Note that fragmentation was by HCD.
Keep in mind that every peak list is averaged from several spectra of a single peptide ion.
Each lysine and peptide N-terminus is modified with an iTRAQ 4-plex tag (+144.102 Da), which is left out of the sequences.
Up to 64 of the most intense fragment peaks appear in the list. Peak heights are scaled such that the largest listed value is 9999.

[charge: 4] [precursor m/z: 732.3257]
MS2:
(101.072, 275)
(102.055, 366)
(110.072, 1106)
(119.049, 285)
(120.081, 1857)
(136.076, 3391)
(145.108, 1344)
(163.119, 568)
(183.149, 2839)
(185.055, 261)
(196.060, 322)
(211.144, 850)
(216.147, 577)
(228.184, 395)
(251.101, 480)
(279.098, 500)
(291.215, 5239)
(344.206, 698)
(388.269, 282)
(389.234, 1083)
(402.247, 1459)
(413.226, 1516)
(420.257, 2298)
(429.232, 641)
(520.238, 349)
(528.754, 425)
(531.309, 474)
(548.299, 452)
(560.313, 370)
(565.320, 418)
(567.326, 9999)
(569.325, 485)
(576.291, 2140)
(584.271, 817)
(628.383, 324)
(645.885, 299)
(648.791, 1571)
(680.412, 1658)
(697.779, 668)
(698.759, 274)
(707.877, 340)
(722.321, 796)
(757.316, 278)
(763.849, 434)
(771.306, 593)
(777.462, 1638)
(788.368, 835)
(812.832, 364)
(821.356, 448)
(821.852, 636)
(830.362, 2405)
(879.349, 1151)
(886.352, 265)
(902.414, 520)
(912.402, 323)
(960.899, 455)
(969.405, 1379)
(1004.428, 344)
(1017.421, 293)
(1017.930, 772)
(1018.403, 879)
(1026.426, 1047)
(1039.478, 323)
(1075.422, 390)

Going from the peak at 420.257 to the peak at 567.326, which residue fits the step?
Subtraction gives 147.069, which matches the residue mass of phenylalanine (F) (147.068).

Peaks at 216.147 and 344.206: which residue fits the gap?
It works out to 128.059, which fits glutamine (Q) (residue mass 128.059).

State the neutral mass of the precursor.
First m/z − 1.00728, then × 4: 2925.274 Da.

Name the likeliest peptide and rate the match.
#1 AQS(+79.97)YPDNHQEFTDYDNPIFEK, 0.99

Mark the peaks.
101.072 is imm(Q); 102.055 is imm(E); 110.072 is imm(H); 120.081 is imm(F); 136.076 is imm(Y); 145.108 is intact tag; 183.149 is int(PI-CO); 211.144 is int(PI); 216.147 is b1+; 251.101 is int(DY-CO); 279.098 is int(DY); 291.215 is y1+; 344.206 is b2+; 389.234 is y5++; 402.247 is y2-H2O+; 413.226 is b3-H3PO4+; 420.257 is y2+; 520.238 is b8-H3PO4++; 567.326 is y3+; 576.291 is b4-H3PO4+; 584.271 is b9-H3PO4++; 648.791 is b10-H3PO4++; 680.412 is y4+; 697.779 is b10++; 722.321 is b11-H3PO4++; 777.462 is y5+; 788.368 is b6-H3PO4+; 812.832 is b12-H2O++; 830.362 is b13-H3PO4++; 879.349 is b13++; 886.352 is b6+; 902.414 is b7-H3PO4+; 969.405 is b15-H3PO4++; 1018.403 is b15++; 1026.426 is b16-H3PO4++; 1039.478 is b8-H3PO4+; 1075.422 is b16++

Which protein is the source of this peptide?
Mitogen-activated protein kinase kinase kinase 2 (Map3k2, Q61083), residues 237 to 257.